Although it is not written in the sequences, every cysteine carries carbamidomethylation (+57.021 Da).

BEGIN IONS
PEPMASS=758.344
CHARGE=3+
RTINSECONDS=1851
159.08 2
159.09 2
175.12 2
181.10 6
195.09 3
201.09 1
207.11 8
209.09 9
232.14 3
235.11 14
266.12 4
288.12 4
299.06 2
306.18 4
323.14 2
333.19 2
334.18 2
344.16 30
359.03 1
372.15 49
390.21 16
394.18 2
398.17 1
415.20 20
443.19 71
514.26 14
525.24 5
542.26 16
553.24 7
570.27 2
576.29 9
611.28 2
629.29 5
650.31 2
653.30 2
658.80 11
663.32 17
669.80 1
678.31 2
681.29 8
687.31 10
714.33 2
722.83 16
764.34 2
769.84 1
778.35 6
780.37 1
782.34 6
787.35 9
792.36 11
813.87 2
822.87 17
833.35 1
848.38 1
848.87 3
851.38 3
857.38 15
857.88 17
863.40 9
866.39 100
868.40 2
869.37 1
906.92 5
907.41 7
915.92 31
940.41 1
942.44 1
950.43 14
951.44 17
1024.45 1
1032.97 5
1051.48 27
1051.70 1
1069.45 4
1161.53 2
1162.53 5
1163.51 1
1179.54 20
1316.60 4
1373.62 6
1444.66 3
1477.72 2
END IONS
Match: (pyro)-QPYAVSAEAGHQTSAESWGTGR
Confidence: 99%
Modifications: cyclisation to pyroglutamate on the N-terminus | Formula: C97H141N29O35 | Calculated monoisotopic mass: 2272.0145 Da | Matched intensity: 91% | From protein: Large ribosomal subunit protein uL4 C-terminal domain-containing protein (NEZAVI_LOCUS934, A0A9P0E3P1) | Taxon: Nezara viridula | Precursor neutral mass: 2272.010 Da | Residues whose order the peaks leave open: Q1-P2
Peak identities: 159.08 -> int SA, 159.09 -> Imm-W, 175.12 -> y1, 181.10 -> a2, 195.09 -> int GH, 201.09 -> int AE, 207.11 -> int YA-CO, 209.09 -> b2, 232.14 -> y2, 235.11 -> int YA, 266.12 -> int HQ, 288.12 -> int SAE, 323.14 -> int GHQ, 333.19 -> y3, 334.18 -> int YAV, 344.16 -> a3, 372.15 -> b3, 390.21 -> y4, 394.18 -> int AGHQ, 415.20 -> a4, 443.19 -> b4, 514.26 -> a5, 542.26 -> b5, 576.29 -> y5, 611.28 -> b6-H2O, 629.29 -> b6, 653.30 -> b13-H2O++, 658.80 -> y12++, 663.32 -> y6, 678.31 -> y13-H2O++, 687.31 -> y13++, 722.83 -> y14++, 778.35 -> y15-H2O++, 787.35 -> y15++, 792.36 -> y7, 813.87 -> y16-H2O++, 822.87 -> y16++, 857.38 -> y17-H2O++, 857.88 -> y17-NH3++, 863.40 -> y8, 866.39 -> y17++, 906.92 -> y18-H2O++, 907.41 -> y18-NH3++, 915.92 -> y18++, 942.44 -> y19-H2O++, 950.43 -> y9, 951.44 -> y19++, 1024.45 -> y20-NH3++, 1032.97 -> y20++, 1051.48 -> y10, 1161.53 -> y11-H2O, 1179.54 -> y11, 1316.60 -> y12, 1373.62 -> y13, 1444.66 -> y14

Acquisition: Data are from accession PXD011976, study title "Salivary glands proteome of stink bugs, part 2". In terms of species, the sample is from Nezara viridula. The digest was prepared with trypsin. Spectra were acquired on Q Exactive Plus.